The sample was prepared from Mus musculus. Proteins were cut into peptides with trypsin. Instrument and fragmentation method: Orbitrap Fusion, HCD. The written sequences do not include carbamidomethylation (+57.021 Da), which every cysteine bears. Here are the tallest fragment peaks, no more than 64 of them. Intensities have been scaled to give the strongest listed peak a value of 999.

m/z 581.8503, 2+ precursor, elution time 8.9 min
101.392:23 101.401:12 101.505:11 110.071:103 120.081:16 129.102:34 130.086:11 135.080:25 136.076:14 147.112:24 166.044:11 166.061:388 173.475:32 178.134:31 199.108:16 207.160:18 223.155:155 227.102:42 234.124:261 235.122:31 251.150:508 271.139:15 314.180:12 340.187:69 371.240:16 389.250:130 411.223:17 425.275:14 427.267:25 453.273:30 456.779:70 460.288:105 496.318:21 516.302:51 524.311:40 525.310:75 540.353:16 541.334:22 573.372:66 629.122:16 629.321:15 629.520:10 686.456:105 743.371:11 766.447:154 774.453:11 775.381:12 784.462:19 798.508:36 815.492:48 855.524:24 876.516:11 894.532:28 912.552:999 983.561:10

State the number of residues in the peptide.
Its length is 9 residues.

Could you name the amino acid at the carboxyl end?
Lysine (K)

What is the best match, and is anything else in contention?
IHPELLAK[GG]K (very high)

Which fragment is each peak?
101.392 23 ?
101.401 12 ?
101.505 11 ?
110.071 103 imm. H
120.081 16 ?
129.102 34 y(1)-18
130.086 11 y(1)-17
135.080 25 ?
136.076 14 ?
147.112 24 y(1)
166.044 11 ?
166.061 388 ?
173.475 32 ?
178.134 31 ?
199.108 16 int. PE-28
207.160 18 ?
223.155 155 a(2)
227.102 42 int. PE
234.124 261 ?
235.122 31 ?
251.150 508 b(2)
271.139 15 ?
314.180 12 int. AK[GG]
340.187 69 int. PEL
371.240 16 y(2)-18
389.250 130 y(2)
411.223 17 ?
425.275 14 ?
427.267 25 int. LAK[GG]
453.273 30 int. PELL
456.779 70 y(7)^2
460.288 105 y(3)
496.318 21 ?
516.302 51 y(8)-18^2
524.311 40 int. PELLA
525.310 75 y(8)^2
540.353 16 int. LLAK[GG]
541.334 22 ?
573.372 66 y(4)
629.122 16 ?
629.321 15 ?
629.520 10 ?
686.456 105 y(5)
743.371 11 ?
766.447 154 int. PELLAK[GG]
774.453 11 b(7)
775.381 12 ?
784.462 19 ?
798.508 36 ?
815.492 48 y(6)
855.524 24 ?
876.516 11 ?
894.532 28 ?
912.552 999 y(7)
983.561 10 ?

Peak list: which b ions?
b2 and b7.

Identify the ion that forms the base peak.
m/z 912.552 corresponds to y(7), i.e. the last 7 residues (PELLAKK), charge 1+.

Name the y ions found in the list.
y1, y2, y3, y4, y5, y6, y7 and y8.